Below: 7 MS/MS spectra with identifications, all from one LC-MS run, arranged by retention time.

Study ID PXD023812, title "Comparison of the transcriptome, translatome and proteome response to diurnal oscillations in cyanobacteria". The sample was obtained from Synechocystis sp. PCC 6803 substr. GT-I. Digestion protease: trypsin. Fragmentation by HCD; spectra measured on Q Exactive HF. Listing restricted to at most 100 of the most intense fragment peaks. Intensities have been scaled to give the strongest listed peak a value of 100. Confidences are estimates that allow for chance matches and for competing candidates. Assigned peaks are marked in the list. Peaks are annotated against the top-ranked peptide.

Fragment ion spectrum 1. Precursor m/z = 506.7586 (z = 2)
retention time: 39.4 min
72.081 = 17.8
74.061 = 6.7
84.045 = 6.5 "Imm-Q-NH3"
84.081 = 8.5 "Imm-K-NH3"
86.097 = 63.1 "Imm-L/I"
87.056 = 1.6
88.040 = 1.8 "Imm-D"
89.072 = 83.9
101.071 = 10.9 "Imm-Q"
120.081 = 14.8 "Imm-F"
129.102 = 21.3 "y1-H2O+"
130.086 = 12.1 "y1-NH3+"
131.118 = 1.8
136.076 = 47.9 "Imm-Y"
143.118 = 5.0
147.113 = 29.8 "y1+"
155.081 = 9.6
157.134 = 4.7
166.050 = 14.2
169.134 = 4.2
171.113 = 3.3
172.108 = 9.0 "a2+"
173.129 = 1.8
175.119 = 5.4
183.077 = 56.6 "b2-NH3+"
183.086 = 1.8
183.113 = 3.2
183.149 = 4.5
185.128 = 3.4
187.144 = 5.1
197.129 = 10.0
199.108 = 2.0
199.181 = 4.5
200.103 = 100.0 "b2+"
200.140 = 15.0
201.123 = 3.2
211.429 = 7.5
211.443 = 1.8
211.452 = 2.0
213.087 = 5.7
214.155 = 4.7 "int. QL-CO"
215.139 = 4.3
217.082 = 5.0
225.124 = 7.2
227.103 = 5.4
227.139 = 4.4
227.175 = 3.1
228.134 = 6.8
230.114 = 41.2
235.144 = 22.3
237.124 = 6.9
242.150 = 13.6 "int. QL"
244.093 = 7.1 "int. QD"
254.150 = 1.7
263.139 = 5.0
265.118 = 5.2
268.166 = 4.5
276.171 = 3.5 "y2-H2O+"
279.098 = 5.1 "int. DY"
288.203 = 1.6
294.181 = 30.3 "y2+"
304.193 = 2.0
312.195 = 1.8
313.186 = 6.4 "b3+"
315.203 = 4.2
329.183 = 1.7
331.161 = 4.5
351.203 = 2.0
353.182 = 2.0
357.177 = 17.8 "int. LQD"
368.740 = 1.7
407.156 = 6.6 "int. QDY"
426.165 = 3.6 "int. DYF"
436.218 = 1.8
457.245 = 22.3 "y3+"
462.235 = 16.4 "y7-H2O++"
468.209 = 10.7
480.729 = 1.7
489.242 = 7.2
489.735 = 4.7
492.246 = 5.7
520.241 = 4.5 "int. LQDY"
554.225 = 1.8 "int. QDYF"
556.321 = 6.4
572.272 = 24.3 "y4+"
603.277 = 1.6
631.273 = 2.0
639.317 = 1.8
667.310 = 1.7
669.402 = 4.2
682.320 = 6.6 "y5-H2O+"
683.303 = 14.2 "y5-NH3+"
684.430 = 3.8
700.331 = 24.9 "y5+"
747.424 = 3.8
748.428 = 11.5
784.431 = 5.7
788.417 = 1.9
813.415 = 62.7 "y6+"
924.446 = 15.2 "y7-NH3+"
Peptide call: AQLQDYFK (99%)

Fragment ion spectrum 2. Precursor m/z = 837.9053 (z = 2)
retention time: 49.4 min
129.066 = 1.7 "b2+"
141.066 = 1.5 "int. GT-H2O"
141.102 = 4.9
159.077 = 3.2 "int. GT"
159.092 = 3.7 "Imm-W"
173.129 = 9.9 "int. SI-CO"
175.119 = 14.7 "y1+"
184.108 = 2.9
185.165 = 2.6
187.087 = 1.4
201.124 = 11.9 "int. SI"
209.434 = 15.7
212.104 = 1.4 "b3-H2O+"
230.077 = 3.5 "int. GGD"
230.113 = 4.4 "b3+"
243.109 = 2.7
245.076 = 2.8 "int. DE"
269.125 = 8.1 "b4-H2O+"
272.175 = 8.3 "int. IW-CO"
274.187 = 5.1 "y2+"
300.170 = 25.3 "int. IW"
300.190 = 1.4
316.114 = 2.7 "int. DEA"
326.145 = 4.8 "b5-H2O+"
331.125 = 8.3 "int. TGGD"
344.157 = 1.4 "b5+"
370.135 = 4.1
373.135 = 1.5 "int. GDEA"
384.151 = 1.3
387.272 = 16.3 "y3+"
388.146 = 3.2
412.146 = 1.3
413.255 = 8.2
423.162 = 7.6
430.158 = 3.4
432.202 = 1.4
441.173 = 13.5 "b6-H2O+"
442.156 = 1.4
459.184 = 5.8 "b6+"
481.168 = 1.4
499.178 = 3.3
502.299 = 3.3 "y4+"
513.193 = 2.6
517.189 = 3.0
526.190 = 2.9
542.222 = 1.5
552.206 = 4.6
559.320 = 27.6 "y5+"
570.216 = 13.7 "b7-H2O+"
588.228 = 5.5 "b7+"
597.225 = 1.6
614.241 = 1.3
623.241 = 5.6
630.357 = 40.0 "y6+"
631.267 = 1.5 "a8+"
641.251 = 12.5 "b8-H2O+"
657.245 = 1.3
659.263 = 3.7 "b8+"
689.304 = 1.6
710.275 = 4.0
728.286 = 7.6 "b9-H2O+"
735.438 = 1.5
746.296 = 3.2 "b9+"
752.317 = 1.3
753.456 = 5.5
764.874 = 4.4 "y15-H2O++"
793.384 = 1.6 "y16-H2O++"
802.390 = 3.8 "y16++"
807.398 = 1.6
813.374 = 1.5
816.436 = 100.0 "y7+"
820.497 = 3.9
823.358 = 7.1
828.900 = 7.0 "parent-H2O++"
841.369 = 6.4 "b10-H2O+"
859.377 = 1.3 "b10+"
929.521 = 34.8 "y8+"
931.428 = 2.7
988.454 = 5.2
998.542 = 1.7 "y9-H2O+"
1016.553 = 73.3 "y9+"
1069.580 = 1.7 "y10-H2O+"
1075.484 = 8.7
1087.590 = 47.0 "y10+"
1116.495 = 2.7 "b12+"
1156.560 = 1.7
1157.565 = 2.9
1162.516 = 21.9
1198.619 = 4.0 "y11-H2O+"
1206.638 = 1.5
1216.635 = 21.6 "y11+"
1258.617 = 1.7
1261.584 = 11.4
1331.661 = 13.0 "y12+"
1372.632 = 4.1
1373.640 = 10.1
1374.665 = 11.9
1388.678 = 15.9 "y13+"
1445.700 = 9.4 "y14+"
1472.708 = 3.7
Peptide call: AGTGGDEASIWAGDLVR (99%)

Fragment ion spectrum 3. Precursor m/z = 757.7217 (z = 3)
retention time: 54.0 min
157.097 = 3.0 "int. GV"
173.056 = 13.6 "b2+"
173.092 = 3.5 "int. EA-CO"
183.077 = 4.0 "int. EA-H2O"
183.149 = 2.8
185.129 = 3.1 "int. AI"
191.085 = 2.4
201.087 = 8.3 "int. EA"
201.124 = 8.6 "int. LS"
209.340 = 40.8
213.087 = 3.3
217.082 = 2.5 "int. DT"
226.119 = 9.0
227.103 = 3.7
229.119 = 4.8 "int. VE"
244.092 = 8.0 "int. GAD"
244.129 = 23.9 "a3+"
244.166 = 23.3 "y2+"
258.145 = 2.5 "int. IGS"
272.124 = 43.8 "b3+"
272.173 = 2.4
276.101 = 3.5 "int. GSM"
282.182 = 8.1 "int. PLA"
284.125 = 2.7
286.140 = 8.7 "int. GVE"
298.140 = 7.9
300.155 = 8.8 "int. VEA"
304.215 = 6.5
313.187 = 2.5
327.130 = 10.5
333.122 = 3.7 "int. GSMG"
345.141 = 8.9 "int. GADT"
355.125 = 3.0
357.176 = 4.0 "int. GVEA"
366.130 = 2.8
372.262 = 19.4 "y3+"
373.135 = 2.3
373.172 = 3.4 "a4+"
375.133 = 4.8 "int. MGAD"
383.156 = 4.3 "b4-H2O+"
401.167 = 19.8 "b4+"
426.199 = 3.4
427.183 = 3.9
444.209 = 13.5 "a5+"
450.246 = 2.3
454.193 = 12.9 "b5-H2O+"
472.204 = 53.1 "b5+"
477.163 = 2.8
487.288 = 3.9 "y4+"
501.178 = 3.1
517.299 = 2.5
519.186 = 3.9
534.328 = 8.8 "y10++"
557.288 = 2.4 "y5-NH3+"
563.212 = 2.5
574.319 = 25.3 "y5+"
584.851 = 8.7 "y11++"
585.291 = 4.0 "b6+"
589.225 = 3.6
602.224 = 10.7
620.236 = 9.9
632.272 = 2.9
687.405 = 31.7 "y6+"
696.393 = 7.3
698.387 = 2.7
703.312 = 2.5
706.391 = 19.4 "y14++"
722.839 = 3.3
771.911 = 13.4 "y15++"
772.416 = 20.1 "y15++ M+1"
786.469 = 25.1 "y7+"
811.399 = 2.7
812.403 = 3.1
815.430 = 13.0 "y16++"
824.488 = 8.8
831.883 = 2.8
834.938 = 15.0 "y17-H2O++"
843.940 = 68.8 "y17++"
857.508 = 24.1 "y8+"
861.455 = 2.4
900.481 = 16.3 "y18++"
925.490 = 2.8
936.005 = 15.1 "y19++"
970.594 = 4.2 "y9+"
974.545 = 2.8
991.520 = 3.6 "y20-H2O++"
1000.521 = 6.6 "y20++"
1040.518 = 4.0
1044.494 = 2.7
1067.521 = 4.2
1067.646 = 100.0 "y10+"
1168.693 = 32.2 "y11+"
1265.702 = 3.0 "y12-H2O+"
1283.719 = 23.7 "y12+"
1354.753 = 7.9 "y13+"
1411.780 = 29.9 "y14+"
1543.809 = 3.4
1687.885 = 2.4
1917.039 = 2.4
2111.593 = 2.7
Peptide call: DGVEAIGSMGADTPLAVLSDKPK (99%)

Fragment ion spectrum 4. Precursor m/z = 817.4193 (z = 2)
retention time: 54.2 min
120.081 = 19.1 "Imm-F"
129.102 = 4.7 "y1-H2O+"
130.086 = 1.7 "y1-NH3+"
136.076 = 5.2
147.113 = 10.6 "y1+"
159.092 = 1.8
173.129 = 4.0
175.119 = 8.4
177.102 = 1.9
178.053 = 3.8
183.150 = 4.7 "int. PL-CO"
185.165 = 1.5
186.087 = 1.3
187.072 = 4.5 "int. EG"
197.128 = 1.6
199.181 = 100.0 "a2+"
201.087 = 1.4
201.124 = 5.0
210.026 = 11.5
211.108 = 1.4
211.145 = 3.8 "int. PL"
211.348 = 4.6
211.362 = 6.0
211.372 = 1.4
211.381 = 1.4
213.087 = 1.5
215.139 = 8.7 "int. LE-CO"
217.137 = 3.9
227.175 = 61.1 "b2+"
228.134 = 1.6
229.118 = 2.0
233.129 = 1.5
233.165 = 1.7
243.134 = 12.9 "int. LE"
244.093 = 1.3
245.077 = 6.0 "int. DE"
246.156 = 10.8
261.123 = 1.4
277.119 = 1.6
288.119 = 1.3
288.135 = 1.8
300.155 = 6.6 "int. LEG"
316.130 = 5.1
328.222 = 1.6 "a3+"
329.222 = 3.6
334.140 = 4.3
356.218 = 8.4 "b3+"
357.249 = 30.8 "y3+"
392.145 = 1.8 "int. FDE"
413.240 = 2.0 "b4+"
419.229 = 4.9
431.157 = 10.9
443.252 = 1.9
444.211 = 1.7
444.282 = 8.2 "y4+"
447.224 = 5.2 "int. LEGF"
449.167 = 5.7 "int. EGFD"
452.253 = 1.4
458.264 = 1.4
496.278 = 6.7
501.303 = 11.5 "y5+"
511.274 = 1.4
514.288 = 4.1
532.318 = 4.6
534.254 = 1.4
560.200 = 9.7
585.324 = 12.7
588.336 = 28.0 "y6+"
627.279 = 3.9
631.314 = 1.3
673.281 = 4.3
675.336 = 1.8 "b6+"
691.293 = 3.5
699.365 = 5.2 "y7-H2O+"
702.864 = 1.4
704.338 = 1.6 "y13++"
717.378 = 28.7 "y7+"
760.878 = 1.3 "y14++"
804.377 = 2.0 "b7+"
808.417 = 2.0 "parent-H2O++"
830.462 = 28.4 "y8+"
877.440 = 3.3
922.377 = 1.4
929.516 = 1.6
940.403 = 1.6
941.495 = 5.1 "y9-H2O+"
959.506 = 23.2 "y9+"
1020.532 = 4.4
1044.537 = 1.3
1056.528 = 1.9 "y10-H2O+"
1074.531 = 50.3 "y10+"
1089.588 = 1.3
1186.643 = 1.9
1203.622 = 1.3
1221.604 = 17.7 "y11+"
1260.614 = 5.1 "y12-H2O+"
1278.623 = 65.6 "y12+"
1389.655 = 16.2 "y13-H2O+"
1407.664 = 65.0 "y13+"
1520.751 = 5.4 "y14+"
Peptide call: LLEGFDELESGSPLK (99%)
Likely also present: FADNPLVTDEPFIR (2+), giving 175.119 = y1+; 334.140 = b3+; 877.440 = y7+; 1089.588 = y9+; 1186.643 = y10+

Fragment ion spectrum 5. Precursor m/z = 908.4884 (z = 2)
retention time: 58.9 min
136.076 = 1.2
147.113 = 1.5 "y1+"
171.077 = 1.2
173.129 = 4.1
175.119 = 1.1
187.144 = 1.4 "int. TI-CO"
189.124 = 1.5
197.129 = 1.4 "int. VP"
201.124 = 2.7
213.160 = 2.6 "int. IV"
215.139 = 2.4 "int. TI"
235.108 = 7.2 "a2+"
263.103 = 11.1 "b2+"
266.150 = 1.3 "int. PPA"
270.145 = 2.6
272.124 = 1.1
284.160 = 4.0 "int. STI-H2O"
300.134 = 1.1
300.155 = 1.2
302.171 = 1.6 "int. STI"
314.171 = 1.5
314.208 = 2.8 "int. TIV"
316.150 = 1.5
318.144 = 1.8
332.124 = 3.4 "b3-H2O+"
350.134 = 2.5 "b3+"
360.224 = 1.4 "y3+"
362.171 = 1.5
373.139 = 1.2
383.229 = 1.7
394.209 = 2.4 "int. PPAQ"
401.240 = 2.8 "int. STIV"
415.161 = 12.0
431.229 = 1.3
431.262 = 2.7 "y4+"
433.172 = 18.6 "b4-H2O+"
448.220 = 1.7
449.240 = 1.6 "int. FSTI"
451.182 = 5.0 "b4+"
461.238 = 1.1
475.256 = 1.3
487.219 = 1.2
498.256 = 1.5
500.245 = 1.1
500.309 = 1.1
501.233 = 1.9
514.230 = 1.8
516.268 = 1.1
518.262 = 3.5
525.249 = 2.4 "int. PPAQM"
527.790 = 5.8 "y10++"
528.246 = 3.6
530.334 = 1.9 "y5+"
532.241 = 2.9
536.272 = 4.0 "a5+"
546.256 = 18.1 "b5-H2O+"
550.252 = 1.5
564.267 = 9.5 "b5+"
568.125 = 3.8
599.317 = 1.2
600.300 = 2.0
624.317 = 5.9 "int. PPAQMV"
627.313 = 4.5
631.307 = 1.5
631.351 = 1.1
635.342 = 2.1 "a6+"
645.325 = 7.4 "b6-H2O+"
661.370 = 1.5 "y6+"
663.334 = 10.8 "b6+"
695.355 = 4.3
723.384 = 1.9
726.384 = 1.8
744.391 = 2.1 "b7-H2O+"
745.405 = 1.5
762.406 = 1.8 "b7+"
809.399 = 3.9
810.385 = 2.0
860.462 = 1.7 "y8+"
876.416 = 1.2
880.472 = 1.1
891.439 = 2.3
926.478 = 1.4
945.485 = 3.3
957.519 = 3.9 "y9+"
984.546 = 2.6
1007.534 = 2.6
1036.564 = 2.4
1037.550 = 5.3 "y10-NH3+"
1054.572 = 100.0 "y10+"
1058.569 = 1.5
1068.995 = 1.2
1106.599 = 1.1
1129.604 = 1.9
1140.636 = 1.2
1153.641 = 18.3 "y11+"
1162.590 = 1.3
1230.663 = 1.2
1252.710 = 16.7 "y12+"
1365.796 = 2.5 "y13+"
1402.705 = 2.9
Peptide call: DFSTIVVPPAQMVANVK (99%)

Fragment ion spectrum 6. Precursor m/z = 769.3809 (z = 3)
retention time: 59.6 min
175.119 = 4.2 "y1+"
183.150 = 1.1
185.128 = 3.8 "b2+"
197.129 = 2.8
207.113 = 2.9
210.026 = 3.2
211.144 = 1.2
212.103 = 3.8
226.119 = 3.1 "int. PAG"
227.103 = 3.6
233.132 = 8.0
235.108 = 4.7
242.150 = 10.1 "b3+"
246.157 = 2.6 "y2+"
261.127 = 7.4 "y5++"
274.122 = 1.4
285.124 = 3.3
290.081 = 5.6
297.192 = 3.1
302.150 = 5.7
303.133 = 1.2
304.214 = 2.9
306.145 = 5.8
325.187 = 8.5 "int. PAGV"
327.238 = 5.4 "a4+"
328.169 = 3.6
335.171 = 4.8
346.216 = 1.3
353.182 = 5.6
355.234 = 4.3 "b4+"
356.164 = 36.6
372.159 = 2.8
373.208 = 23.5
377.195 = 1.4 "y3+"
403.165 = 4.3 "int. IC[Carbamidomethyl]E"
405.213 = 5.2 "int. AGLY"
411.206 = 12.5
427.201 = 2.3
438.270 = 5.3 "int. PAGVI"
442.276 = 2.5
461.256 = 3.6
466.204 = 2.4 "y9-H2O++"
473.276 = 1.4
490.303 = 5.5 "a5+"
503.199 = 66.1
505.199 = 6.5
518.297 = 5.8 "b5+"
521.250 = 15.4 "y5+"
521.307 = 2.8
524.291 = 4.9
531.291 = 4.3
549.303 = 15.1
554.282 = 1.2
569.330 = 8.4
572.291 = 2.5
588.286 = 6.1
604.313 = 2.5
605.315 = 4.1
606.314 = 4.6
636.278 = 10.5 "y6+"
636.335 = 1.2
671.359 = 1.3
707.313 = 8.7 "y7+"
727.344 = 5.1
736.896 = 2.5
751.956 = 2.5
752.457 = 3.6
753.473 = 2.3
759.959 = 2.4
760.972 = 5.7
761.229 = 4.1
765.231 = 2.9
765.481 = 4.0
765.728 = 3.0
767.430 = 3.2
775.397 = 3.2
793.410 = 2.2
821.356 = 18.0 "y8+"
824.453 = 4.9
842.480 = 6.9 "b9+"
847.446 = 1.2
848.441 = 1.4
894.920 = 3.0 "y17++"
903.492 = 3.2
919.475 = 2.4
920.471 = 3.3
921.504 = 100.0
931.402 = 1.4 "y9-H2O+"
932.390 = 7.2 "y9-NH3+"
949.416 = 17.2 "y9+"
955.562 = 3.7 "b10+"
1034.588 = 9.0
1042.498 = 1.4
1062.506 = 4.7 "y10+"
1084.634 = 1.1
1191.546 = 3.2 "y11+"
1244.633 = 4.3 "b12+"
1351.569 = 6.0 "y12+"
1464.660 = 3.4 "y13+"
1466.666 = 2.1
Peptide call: LAGLYPAGVIC[Carbamidomethyl]EIQNADGSMAR (99%)

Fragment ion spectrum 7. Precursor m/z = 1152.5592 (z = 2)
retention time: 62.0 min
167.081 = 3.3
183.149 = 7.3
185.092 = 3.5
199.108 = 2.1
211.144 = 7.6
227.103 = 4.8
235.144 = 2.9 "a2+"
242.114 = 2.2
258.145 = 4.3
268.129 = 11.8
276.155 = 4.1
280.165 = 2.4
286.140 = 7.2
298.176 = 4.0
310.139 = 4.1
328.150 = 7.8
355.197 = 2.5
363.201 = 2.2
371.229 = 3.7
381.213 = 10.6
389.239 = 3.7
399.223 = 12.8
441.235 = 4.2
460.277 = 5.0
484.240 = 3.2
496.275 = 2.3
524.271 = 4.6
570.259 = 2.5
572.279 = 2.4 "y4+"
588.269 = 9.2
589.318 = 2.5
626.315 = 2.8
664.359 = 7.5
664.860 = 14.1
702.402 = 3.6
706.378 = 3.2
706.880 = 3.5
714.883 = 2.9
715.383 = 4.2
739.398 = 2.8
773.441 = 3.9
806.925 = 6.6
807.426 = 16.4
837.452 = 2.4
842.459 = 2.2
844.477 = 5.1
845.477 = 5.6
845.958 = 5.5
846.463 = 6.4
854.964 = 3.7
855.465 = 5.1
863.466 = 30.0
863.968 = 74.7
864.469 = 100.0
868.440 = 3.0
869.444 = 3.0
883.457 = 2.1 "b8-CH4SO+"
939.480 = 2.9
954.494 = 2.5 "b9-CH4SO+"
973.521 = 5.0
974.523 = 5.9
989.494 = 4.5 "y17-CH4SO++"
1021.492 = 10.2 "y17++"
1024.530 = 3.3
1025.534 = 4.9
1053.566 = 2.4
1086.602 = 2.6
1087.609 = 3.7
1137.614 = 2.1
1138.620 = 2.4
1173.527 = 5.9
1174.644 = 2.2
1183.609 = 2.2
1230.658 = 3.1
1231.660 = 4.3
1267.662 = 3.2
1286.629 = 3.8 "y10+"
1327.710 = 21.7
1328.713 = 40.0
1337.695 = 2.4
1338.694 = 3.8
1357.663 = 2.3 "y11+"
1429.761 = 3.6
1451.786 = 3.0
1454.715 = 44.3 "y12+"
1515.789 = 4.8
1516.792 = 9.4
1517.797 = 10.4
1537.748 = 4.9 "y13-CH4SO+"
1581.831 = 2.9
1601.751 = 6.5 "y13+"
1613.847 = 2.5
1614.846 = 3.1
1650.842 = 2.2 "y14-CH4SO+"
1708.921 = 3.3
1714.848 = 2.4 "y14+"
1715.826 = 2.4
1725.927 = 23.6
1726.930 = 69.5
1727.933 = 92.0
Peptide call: YVPETLM[Oxidation]PALTELEEAYYR (90%)